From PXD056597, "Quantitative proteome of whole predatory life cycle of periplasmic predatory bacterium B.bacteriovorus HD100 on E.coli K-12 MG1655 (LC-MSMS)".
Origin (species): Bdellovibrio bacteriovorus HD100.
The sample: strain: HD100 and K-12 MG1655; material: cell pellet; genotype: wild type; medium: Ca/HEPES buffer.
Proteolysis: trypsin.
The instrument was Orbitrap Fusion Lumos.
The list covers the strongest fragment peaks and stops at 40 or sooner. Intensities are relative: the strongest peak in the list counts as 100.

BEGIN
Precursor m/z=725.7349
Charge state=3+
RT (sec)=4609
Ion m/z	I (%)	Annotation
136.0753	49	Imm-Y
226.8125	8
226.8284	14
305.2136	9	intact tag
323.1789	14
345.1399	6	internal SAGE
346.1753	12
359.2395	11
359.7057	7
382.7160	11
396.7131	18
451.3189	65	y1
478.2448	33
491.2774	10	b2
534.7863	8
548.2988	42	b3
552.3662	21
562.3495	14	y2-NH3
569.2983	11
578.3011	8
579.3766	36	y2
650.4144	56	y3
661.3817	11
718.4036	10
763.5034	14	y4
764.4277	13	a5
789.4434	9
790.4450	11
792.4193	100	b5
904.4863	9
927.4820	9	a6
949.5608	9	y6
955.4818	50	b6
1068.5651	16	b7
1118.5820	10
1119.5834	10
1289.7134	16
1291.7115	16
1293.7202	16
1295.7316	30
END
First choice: [+304.2071]-GEGPFYLSAGEIAQK[+304.2071] (0.99)
Mods: a TMTpro tag on the N-terminus and a TMTpro tag on K15 | Mass error: -1.8 ppm | From protein: Uncharacterized protein (Bd1319, Q6MND9) | Residues: 281-295 | Taxon: Bdellovibrio bacteriovorus | Precursor neutral mass: 2174.183 Da